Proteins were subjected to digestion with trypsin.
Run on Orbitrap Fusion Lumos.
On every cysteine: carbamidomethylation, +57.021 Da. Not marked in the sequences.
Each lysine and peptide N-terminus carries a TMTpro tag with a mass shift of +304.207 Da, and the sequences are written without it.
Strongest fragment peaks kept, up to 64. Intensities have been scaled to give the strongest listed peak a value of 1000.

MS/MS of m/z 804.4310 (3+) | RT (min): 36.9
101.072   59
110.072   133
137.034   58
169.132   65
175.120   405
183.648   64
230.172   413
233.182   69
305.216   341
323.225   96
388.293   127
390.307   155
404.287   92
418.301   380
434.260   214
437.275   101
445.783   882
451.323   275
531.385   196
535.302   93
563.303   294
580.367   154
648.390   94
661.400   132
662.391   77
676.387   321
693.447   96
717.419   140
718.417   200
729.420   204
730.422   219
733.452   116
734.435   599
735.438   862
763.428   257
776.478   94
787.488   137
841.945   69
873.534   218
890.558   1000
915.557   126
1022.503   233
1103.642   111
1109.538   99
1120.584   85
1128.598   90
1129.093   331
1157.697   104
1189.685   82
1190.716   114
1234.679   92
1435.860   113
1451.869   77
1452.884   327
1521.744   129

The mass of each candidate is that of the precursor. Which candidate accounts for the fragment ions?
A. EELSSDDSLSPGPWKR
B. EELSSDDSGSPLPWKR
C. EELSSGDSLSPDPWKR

Select C (EELSSGDSLSPDPWKR). Matches (b and y ions) = 8 for A, 8 for B and 10 for C.

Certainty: 0.99
Fragment assignments: y1 (175.120); y4 (890.558); y4++ (445.783); b1 (434.260); b2 (563.303); b3 (676.387); b4 (763.428); b7 (1022.503); b8 (1109.538); b12 (1521.744); y3-NH3 (776.478); y4-NH3 (873.534); a2 (535.302); a3 (648.390); cleaved tag (305.216)